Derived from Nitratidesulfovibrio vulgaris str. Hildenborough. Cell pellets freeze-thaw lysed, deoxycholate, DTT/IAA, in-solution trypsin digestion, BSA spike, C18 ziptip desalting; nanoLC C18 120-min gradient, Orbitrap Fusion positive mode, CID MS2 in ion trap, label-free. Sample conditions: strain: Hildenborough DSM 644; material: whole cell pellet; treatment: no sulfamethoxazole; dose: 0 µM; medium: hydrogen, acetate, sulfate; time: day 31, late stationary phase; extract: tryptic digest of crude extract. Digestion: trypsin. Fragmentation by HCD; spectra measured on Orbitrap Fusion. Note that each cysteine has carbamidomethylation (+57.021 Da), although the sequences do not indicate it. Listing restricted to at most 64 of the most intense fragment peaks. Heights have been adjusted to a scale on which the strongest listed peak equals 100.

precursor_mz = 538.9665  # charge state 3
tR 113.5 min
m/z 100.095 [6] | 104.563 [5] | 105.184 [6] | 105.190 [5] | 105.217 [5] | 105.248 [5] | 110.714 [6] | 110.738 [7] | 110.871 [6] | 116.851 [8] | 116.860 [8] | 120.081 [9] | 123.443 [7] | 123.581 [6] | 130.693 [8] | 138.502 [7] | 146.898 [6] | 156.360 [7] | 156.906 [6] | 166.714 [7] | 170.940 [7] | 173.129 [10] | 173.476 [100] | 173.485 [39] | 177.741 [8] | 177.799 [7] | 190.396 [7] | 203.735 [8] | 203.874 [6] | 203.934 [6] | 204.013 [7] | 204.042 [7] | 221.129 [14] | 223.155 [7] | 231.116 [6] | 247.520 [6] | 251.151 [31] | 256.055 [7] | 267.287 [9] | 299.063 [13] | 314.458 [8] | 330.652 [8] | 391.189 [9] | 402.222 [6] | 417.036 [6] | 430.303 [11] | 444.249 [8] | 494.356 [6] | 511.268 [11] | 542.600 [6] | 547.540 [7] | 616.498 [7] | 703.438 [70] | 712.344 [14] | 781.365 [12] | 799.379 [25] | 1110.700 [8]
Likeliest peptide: HLPYSNSISSVVALK, 90%
PTMs: none; Chemical formula: C73H119N19O22; Bonds covered: 6 of 14; From protein: Heterodisulfide reductase, iron-sulfur-binding subunit, putative (DVU_0849, Q72DT0); Location: 351-365; Residues the ladder does not order: H1-L2, P3-Y4, S5-N6, S9-V11, V12-K15
Ions assigned: 223.16 is a2, 251.15 is b2, 391.19 is b7-H2O²⁺, 430.30 is y4, 511.27 is b4, 703.44 is y7, 712.34 is b6, 781.37 is b7-H2O, 799.38 is b7